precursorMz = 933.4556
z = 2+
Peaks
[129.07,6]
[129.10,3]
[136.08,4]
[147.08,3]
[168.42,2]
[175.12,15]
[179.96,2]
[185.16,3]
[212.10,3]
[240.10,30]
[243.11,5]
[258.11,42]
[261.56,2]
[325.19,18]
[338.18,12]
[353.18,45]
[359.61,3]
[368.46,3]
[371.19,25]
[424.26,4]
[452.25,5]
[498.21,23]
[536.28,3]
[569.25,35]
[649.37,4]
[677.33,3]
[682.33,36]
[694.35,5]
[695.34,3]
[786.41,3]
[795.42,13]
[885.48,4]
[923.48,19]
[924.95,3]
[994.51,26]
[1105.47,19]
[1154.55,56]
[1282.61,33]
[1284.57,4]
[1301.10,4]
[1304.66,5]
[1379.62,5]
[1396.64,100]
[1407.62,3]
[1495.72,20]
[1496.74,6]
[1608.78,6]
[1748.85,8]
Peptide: EQLVNQC(+57.02)AQILAC(+57.02)YR [very high]
Formula: C78H128N24O25S2
Theoretical neutral mass: 1864.8924 Da
Precursor mass error: +2.3 ppm
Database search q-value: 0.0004
Stretches of unproven order: E1-Q2
Ion assignments: 136.08 [immonium Y], 175.12 [y1], 240.10 [b2-18], 243.11 [internal NQ], 258.11 [b2], 338.18 [y2], 353.18 [b3-18], 371.19 [b3], 452.25 [b4-18], 498.21 [y3], 569.25 [y4], 682.33 [y5], 694.35 [b6-18], 695.34 [b6-17], 795.42 [y6], 923.48 [y7], 924.95 [precursor-17(2+)], 994.51 [y8], 1154.55 [y9], 1282.61 [y10], 1379.62 [y11-17], 1396.64 [y11], 1495.72 [y12]

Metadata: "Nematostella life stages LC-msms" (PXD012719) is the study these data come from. In terms of species, the sample is from Nematostella vectensis. Protein digestion was performed with trypsin. The mass spectrometer used for acquisition was Q Exactive. Where isotope peaks gave a fragment's charge, it was converted to its singly charged m/z.